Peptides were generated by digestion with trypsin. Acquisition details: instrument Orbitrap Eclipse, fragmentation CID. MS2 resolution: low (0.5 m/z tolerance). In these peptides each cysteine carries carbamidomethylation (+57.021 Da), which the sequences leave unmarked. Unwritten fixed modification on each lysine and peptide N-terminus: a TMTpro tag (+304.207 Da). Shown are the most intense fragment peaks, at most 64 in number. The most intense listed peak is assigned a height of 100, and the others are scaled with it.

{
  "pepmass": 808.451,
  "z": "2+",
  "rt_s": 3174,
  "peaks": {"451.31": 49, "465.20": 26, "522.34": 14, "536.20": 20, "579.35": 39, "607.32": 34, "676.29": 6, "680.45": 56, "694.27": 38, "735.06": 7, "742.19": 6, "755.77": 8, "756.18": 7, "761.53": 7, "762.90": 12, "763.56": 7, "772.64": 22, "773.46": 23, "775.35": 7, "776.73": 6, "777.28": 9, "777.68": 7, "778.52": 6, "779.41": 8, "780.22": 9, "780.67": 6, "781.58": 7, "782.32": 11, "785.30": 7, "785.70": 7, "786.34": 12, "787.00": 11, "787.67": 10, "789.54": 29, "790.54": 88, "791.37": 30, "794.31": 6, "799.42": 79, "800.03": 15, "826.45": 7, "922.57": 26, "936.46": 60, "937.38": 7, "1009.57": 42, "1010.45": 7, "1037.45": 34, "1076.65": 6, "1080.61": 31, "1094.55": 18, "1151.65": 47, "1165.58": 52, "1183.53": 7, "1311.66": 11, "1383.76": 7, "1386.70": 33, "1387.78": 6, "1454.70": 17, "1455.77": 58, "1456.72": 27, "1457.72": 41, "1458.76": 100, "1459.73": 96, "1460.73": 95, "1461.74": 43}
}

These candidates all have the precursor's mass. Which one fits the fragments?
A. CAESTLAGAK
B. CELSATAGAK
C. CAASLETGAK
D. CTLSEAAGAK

The answer is C, CAASLETGAK. Matching b and y ions: 11 for A, 9 for B, 16 for C and 9 for D.

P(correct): 99%
Annotated peaks:
451.31	y1
465.20	b1
522.34	y2
536.20	b2
579.35	y3 or a3
607.32	b3
676.29	b4-H2O
680.45	y4
694.27	b4
779.41	a5
789.54	b5-H2O
799.42	p-H2O++
922.57	y6
936.46	b6
937.38	b6 iso1
1009.57	y7
1010.45	y7 iso1
1037.45	b7
1076.65	b8-H2O
1080.61	y8
1094.55	b8
1151.65	y9
1165.58	b9